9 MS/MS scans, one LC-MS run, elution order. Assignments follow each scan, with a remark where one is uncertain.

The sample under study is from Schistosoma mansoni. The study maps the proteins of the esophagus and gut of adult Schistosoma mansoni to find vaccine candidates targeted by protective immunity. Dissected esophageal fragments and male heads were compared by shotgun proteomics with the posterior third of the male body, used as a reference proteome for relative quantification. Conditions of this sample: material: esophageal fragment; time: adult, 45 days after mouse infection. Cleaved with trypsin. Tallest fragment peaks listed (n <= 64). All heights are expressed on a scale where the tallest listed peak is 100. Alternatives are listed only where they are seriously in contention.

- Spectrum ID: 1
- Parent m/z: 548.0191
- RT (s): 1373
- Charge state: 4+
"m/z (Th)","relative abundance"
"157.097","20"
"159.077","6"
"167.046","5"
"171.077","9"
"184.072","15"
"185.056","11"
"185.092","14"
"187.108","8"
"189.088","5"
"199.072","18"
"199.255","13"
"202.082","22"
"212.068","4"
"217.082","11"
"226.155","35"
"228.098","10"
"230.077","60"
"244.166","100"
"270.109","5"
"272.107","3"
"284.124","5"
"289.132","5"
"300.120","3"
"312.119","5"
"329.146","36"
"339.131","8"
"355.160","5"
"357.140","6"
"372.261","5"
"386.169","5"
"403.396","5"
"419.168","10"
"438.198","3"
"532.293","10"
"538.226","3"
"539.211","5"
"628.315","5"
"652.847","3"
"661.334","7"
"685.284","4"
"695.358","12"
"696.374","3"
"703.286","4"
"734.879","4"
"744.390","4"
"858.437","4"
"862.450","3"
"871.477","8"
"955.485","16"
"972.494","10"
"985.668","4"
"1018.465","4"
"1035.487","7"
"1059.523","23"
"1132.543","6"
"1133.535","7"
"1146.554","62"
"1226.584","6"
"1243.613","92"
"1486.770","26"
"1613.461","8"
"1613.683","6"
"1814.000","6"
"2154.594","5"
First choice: NDVGTSEPSSSTRPIEC[Carbamidomethyl]KPK - near certain
Chemical formula: C89H149N27O35S; Precursor error: +2.0 ppm; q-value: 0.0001; Measured neutral mass: 2188.047 Da
Assignments: 202.082 -> a2, 212.068 -> b2-H2O, 226.155 -> y2-H2O, 230.077 -> b2, 244.166 -> y2, 312.119 -> b3-NH3, 329.146 -> b3, 372.261 -> y3, 386.169 -> b4, 532.293 -> y4, 628.315 -> internal PIEC[Carbamidomethyl]K, 661.334 -> y5, 685.284 -> b7-H2O, 695.358 -> y12++, 703.286 -> b7, 734.879 -> y13-H2O++, 871.477 -> y7, 1486.770 -> y13

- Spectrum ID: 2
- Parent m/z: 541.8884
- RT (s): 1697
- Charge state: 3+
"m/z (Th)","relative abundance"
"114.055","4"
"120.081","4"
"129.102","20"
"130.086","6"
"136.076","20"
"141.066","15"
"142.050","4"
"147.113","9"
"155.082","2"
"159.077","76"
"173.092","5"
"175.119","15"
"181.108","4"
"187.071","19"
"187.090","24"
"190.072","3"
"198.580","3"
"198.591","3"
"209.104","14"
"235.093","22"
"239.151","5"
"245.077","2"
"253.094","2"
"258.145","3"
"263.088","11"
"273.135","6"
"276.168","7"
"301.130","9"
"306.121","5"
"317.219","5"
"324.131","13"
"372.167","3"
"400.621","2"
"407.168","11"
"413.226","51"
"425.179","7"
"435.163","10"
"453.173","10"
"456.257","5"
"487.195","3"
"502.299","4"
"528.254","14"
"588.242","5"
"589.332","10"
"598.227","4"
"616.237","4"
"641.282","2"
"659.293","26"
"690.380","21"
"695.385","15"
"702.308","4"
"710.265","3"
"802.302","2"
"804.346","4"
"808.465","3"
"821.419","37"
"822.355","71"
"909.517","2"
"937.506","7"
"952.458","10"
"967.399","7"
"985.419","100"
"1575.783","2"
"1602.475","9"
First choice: DAEDAHYYMDHTR - near certain
Chemical formula: C68H94N20O25S; Precursor error: +0.9 ppm; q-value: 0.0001; Measured neutral mass: 1622.643 Da
Assignments: 136.076 -> imm(Y), 159.077 -> a2, 175.119 -> y1, 181.108 -> internal AH-CO, 187.071 -> b2, 209.104 -> internal AH, 245.077 -> internal ED, 253.094 -> internal DH, 273.135 -> internal HY-CO, 276.168 -> y2, 301.130 -> internal HY, 324.131 -> internal DAH, 372.167 -> internal AHY, 413.226 -> y3, 453.173 -> internal EDAH, 487.195 -> internal DAHY, 528.254 -> y4, 641.282 -> y5-H2O, 659.293 -> y5, 802.302 -> b7, 804.346 -> y6-H2O, 822.355 -> y6, 985.419 -> y7
Probably co-isolated: MMMTSGQAVK, 2+, precursor 542.25. Ions: 147.113 -> y1, 263.088 -> b2, 317.219 -> y3, 502.299 -> y5, 589.332 -> y6, 690.380 -> y7, 821.419 -> y8, 952.458 -> y9

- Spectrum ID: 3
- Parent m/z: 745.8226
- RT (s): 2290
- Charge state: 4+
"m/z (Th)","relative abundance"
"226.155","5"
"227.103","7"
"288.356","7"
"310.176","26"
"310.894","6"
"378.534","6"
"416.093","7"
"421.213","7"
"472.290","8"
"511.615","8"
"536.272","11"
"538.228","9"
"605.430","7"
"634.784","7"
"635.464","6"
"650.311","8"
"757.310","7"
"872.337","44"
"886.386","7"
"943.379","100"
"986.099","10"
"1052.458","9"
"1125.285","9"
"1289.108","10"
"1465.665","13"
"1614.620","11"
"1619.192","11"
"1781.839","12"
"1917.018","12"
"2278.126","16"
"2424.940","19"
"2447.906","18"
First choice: KPDDWDDAM[Oxidation]DGEWERPQKDNPEYK - very likely
Chemical formula: C128H182N34O47S; Precursor error: -0.1 ppm; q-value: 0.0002; Measured neutral mass: 2979.261 Da
Assignments: 226.155 -> b2, 227.103 -> internal PE, 310.176 -> y2, 421.213 -> y3-H2O, 536.272 -> y4, 650.311 -> y5, 757.310 -> b6, 872.337 -> b7, 943.379 -> b8

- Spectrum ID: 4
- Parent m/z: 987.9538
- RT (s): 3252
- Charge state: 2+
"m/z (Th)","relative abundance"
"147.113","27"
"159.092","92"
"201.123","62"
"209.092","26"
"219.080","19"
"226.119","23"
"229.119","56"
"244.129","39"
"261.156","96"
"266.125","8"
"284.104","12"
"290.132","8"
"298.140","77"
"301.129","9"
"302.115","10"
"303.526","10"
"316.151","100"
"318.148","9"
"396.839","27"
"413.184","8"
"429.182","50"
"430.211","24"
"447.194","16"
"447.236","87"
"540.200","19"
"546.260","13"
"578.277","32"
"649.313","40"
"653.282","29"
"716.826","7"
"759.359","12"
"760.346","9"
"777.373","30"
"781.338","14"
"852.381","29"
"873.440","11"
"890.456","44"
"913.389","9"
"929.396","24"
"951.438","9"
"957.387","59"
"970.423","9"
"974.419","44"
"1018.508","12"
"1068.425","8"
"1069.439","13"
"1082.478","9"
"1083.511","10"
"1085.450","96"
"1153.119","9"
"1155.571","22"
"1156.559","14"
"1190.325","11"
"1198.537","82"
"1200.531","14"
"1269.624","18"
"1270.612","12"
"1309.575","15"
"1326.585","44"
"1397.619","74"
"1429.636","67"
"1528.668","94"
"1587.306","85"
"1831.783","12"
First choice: DLSMVC[Carbamidomethyl]NHQIQAMWNK - near certain
Chemical formula: C83H131N25O25S3; Precursor error: +1.0 ppm; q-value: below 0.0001; Measured neutral mass: 1973.893 Da
Assignments: 147.113 -> y1, 159.092 -> imm(W), 201.123 -> a2, 219.080 -> internal SM, 229.119 -> b2, 244.129 -> y2-NH3, 261.156 -> y2, 266.125 -> internal HQ, 298.140 -> b3-H2O, 301.129 -> internal WN, 316.151 -> b3, 318.148 -> internal SMV, 429.182 -> b4-H2O, 430.211 -> y3-NH3, 447.194 -> b4, 447.236 -> y3, 540.200 -> internal C[Carbamidomethyl]NHQ, 546.260 -> b5, 578.277 -> y4, 649.313 -> y5, 760.346 -> y6-NH3, 777.373 -> y6, 890.456 -> y7, 929.396 -> a8, 957.387 -> b8, 1018.508 -> y8, 1068.425 -> b9-NH3, 1085.450 -> b9, 1155.571 -> y9, 1198.537 -> b10, 1269.624 -> y10, 1309.575 -> b11-NH3, 1326.585 -> b11, 1397.619 -> b12, 1429.636 -> y11, 1528.668 -> b13

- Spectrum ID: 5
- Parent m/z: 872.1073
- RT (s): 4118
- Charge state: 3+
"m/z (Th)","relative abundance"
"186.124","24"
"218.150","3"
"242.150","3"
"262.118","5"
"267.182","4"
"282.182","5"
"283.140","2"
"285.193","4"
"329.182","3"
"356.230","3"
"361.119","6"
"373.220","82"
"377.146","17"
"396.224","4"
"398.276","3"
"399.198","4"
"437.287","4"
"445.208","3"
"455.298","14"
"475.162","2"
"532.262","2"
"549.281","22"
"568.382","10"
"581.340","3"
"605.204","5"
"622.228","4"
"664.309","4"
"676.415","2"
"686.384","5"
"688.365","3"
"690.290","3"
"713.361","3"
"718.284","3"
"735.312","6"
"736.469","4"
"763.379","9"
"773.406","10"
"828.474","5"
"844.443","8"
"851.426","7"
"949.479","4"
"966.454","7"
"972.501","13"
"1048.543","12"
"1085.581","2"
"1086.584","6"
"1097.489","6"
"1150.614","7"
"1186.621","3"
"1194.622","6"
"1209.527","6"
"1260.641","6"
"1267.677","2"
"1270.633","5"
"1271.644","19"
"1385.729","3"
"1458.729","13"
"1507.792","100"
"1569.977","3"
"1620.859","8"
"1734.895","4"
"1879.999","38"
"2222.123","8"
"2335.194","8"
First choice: FNDMNIPGSPFQVPIRDVVDPTR - very likely
Chemical formula: C116H180N32O35S; Precursor error: -0.3 ppm; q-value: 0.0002; Measured neutral mass: 2613.300 Da
Assignments: 262.118 -> b2, 361.119 -> internal NDM, 373.220 -> y3, 377.146 -> b3, 475.162 -> internal NDMN, 581.340 -> internal PIRDV, 605.204 -> b5-NH3, 622.228 -> b5, 686.384 -> y6, 718.284 -> b6-NH3, 735.312 -> b6, 1150.614 -> y10-NH3, 1879.999 -> y17, 2335.194 -> y21-H2O

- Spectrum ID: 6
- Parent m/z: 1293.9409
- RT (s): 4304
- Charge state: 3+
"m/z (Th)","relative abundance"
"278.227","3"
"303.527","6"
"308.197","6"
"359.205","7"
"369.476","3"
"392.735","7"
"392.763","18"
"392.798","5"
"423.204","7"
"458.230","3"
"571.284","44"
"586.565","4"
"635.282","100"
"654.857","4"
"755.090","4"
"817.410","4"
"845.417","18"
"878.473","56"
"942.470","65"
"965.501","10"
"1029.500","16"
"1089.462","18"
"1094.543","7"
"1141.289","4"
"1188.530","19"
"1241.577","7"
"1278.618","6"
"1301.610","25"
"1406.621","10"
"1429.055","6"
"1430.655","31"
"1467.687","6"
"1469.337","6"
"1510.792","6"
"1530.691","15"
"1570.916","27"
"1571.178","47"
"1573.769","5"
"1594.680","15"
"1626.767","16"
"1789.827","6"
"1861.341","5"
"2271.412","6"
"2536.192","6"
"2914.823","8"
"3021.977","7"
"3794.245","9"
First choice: DTDC[Carbamidomethyl]ITFVHVIEPVYNTPAIGMTM[Oxidation]ESPPIPDM[Oxidation]TR - very likely
Chemical formula: C168H263N41O56S4; Precursor error: +3.4 ppm; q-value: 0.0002; Measured neutral mass: 3878.801 Da
Assignments: 308.197 -> internal PPI, 359.205 -> y3-CH4SO, 423.204 -> y3, 571.284 -> y5-CH4SO, 635.282 -> y5, 845.417 -> y7, 878.473 -> y8-CH4SO, 942.470 -> y8, 965.501 -> y9-CH4SO, 1029.500 -> y9, 1089.462 -> b9, 1094.543 -> y10-CH4SO, 1188.530 -> b10, 1241.577 -> y11-CH4SO, 1301.610 -> b11, 1406.621 -> y12, 1430.655 -> b12, 1530.691 -> y14-CH4SO, 1594.680 -> y14, 1626.767 -> b14, 1789.827 -> b15

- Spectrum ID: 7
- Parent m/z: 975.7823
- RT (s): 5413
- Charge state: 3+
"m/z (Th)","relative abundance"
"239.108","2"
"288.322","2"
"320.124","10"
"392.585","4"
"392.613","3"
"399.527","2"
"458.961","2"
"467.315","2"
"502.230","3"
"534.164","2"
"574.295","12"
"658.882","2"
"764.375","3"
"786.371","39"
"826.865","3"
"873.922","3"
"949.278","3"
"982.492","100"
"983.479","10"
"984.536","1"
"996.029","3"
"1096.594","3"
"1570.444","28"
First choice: DGFLSLMGEDLNM[Oxidation]FEDIPVPDNEVGR - toss-up; DGFLSLM[Oxidation]GEDLNMFEDIPVPDNEVGR - long shot
Measured neutral mass: 2924.325 Da
Assignments for the leading candidate: 320.124 -> b3, 502.230 -> b5-H2O, 574.295 -> y5, 786.371 -> y7, 982.492 -> y9

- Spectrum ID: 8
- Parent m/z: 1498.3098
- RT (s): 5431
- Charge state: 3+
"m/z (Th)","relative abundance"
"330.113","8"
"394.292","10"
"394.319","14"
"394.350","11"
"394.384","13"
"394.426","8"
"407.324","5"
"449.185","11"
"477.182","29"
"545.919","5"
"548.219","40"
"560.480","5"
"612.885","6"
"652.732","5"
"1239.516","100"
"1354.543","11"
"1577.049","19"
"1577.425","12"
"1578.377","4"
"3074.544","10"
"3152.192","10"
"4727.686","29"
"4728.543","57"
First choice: [Gln->pyro-Glu]-QSMFALEPVDDFDLDHWGNFEPIHSLDDPSTMMEQMER - toss-up
Measured neutral mass: 4491.908 Da
Assignments: 330.113 -> b3, 449.185 -> a4, 477.182 -> b4, 548.219 -> b5, 1239.516 -> y10, 1354.543 -> y11

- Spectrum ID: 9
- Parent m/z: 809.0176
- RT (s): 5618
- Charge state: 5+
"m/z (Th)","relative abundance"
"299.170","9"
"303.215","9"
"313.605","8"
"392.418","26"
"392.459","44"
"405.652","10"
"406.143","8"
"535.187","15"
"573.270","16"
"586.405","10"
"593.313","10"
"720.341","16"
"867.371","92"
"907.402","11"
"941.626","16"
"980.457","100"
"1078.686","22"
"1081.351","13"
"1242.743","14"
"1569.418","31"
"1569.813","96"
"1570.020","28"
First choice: LAMQEFM[Oxidation]ILPTGASSFTEAMQIGTEVYHNLKAVIKR - toss-up
Measured neutral mass: 4040.052 Da
Assignments: 299.170 -> internal QIG, 303.215 -> y2, 573.270 -> b5, 586.405 -> y5, 720.341 -> b6, 867.371 -> b7, 941.626 -> y8, 980.457 -> b8, 1078.686 -> y9